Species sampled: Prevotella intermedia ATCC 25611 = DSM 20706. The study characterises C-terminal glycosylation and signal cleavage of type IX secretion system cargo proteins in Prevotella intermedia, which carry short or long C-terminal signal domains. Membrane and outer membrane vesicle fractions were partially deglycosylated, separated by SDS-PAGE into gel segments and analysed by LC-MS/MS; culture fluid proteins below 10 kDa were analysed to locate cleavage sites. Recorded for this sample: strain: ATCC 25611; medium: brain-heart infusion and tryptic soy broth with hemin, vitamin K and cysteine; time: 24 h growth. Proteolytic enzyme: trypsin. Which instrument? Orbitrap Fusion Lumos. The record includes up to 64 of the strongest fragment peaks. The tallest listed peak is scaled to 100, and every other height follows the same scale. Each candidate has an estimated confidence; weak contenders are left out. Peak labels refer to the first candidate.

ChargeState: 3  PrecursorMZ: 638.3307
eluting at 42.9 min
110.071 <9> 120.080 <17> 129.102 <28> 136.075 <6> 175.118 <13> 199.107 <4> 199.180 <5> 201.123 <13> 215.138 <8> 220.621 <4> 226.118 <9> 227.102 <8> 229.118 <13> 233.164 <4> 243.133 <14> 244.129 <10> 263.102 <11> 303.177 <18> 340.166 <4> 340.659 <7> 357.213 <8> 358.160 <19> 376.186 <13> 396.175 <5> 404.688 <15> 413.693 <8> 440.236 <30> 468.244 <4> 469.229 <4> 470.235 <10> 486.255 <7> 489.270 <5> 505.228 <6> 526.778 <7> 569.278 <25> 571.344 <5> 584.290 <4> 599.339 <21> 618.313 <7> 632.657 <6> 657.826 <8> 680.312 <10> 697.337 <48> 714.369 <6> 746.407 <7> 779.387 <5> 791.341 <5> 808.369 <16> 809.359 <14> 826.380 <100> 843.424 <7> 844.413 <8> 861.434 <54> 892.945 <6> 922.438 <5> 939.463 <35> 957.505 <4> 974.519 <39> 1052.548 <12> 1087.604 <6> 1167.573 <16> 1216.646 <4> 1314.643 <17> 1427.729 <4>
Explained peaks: 175.118 y1 | 303.177 y2 | 440.236 y3 | 220.621 y3^2 | 569.278 y4 | 697.337 y5 | 826.380 y6 | 413.693 y6^2 | 939.463 y7 | 470.235 y7^2 | 1052.548 y8 | 526.778 y8^2 | 1167.573 y9 | 584.290 y9^2 | 1314.643 y10 | 657.826 y10^2 | 1427.729 y11 | 714.369 y11^2 | 892.945 y14^2 | 244.129 b2 | 357.213 b3 | 486.255 b4 | 599.339 b5 | 746.407 b6 | 861.434 b7 | 974.519 b8 | 1087.604 b9 | 1216.646 b10 | 680.312 y5-NH3 | 340.166 y5-H2O^2 | 340.659 y5-NH3^2 | 808.369 y6-H2O | 809.359 y6-NH3 | 404.688 y6-H2O^2 | 922.438 y7-NH3 | 226.118 b2-H2O | 227.102 b2-NH3 | 468.244 b4-H2O | 469.229 b4-NH3 | 843.424 b7-H2O | 844.413 b7-NH3 | 571.344 a5 | 632.657 p-NH3^3 | 201.123 internal DL-CO | 215.138 internal LE-CO | 229.118 internal DL | 243.133 internal LE | 263.102 internal FD | 358.160 internal DLE | 376.186 internal IFD | 489.270 internal IFDL | 505.228 internal EIFD | 110.071 imm H | 120.080 imm F
Interpretation: KDLEIFDLIEQEHQR
Conf.: high, 99%
Modifications: none
Formula: C84H133N23O28
Backbone bonds with an ion: 14 of 14
Source protein: Serine hydroxymethyltransferase (glyA, A0A2G8I1R4)
Protein's organism: Prevotella intermedia
Observed mass: 1911.970 Da
Stretches of unproven order: none